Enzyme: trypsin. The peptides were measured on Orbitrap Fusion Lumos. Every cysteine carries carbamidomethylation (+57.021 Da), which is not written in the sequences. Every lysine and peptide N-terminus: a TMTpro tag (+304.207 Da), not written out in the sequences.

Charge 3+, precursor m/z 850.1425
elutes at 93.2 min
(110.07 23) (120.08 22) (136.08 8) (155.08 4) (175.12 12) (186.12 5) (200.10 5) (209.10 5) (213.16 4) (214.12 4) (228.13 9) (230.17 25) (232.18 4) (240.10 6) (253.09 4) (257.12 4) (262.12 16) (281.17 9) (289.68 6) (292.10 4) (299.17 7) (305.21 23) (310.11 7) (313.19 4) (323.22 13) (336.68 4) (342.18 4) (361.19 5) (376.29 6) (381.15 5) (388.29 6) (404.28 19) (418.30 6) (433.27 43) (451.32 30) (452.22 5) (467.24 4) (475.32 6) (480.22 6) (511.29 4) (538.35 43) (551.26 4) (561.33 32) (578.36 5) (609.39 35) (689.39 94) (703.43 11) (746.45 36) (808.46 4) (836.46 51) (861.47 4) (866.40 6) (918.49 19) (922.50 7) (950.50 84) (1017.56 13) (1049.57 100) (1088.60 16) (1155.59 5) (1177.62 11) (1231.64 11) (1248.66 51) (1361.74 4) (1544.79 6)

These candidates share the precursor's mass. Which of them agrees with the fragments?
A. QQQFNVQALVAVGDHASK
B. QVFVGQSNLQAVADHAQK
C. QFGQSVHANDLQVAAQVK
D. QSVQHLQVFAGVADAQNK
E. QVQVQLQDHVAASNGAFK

(A)
Matches among the b and y ions: 17 for A, 3 for B, 4 for C, 3 for D and 3 for E.

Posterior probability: 99%
Peak assignments: 451.32 y(1) | 538.35 y(2) | 609.39 y(3) | 746.45 y(4) | 861.47 y(5) | 918.49 y(6) | 1017.56 y(7) | 1088.60 y(8) | 433.27 b(1) | 561.33 b(2) | 689.39 b(3) | 836.46 b(4) | 950.50 b(5) | 1049.57 b(6) | 1177.62 b(7) | 1248.66 b(8) | 1361.74 b(9) | 1231.64 b(8)-NH3 | 808.46 a(4) | 922.50 a(5) | 186.12 internal NV-CO | 200.10 internal QA | 209.10 internal HA | 213.16 internal LV | 214.12 internal NV | 228.13 internal VQ | 253.09 internal DH | 257.12 internal QQ | 262.12 internal FN | 299.17 internal VQA | 310.11 internal GDH | 313.19 internal QAL | 342.18 internal NVQ | 361.19 internal FNV | 381.15 internal GDHA | 110.07 imm H | 120.08 imm F | 305.21 whole tag